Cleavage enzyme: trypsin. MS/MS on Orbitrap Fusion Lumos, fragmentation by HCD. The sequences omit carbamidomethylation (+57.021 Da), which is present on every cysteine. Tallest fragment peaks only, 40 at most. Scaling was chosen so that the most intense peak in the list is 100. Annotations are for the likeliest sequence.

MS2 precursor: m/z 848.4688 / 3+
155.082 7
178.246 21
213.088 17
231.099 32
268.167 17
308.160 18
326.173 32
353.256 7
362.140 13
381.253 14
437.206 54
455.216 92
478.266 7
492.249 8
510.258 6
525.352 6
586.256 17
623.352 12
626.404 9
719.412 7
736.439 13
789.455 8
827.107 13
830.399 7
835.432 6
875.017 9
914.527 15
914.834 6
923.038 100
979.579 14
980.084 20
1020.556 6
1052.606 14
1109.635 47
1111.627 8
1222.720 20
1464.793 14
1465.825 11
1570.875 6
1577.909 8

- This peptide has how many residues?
  The peptide is 23 residues long.

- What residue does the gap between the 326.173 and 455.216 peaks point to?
  That is a gap of 129.043, so it matches glutamate (E) (residue mass 129.043).

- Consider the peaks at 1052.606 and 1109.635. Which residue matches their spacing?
  A difference of 57.029 is observed; it matches glycine (G), residue mass 57.021.

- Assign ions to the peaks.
  int PG = 155.082, int TE-18 = 213.088, int TE = 231.099, int LPG = 268.167, b3-18 = 308.160, b3 = 326.173, int TEM = 362.140, int LPGI = 381.253, b4-18 = 437.206, b4 = 455.216, y4 = 525.352, b5 = 586.256, int PGILNQ = 623.352, y5 = 626.404, y14^2 = 789.455, y17-17^2 = 914.527, y17^2 = 923.038, y18^2 = 979.579, y18^2+i = 980.084, y9 = 1052.606, y10 = 1109.635, y11 = 1222.720, y14 = 1577.909

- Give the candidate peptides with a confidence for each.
  [Gln->pyro-Glu]-QITEMLPGILNQLGPESLTHLKK (confidence 0.99)

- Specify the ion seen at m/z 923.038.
  The m/z 923.038 peak is y17^2, meaning the last 17 residues (PGILNQLGPESLTHLKK), charge 2+.

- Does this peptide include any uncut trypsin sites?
  1, on the C-terminal side of K22.

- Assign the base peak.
  The annotation at m/z 923.038 is y17^2, which stands for the last 17 residues (PGILNQLGPESLTHLKK), charge 2+.

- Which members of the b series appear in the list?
  b3, b4 and b5.